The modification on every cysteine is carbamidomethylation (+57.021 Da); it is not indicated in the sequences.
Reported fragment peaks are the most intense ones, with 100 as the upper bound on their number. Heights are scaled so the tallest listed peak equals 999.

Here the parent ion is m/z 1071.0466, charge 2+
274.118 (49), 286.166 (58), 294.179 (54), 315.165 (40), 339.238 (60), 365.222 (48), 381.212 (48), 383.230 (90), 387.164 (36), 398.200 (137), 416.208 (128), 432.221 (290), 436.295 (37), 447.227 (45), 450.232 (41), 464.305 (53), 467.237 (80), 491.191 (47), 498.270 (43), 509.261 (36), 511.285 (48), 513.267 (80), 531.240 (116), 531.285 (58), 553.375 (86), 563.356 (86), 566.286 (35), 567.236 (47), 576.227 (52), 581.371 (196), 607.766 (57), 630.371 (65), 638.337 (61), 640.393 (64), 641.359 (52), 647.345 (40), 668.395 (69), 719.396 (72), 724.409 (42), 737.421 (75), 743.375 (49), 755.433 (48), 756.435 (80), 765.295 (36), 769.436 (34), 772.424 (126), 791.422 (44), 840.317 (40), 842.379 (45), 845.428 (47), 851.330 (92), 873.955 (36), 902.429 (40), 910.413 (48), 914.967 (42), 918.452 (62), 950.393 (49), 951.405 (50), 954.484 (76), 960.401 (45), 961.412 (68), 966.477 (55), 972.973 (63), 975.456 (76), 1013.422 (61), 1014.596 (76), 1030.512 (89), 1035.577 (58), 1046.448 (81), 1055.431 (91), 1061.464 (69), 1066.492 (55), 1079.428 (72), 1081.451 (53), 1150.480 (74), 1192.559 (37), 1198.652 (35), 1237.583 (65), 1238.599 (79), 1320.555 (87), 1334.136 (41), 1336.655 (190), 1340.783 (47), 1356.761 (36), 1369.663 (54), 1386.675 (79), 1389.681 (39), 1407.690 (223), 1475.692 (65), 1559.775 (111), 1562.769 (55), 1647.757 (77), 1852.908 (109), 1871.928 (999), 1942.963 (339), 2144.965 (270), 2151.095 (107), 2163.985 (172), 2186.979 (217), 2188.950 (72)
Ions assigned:
ion	m/z
y4	432.221
y5 +V	531.285
y7 +QL	772.424
y9 +Q[Deamidated]E	1030.512
y12 +PVC	1386.675
y17	1871.928
y18 +A	1942.963
b6	581.371
b7 +S	668.395
b8 +S	755.433
b13	1369.663
b6-H2O	563.356
b8-H2O	737.421
a6	553.375
internal-APTI	383.230
Best match: VVAPTISSPVCQ[Deamidated]EQLVEAGR 0.80

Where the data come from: Sample species: Homo sapiens. Proteolysis: trypsin. Measurements were performed with timsTOF Pro as the instrument. The software merged each recognised isotope cluster into one peak at charge 1.